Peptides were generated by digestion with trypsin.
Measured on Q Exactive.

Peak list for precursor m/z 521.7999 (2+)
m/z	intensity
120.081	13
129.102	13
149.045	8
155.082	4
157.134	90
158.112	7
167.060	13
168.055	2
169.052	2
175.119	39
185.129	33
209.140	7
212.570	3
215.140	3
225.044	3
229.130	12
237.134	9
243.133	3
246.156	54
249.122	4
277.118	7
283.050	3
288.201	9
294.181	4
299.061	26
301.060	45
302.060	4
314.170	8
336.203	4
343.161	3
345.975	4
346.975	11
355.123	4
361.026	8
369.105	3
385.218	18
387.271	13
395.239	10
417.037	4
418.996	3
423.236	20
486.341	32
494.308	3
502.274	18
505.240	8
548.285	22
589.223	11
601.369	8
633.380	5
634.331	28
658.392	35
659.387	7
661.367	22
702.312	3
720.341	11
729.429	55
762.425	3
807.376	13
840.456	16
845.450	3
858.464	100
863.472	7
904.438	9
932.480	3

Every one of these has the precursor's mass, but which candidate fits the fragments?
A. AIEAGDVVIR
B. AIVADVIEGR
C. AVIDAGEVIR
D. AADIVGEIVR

Answer: A (AIEAGDVVIR). Matched ions (b and y): 10 for A, 3 for B, 3 for C and 2 for D.

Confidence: 99%
Annotation: a2 at 157.13 | y1 at 175.12 | b2 at 185.13 | internal-IE-CO at 215.14 | internal-IE at 243.13 | y2 at 288.20 | b3 at 314.17 | internal-AGDV at 343.16 | y3 at 387.27 | y4 at 486.34 | y5 at 601.37 | y6 at 658.39 | y7 at 729.43 | y8-H2O at 840.46 | y8 at 858.46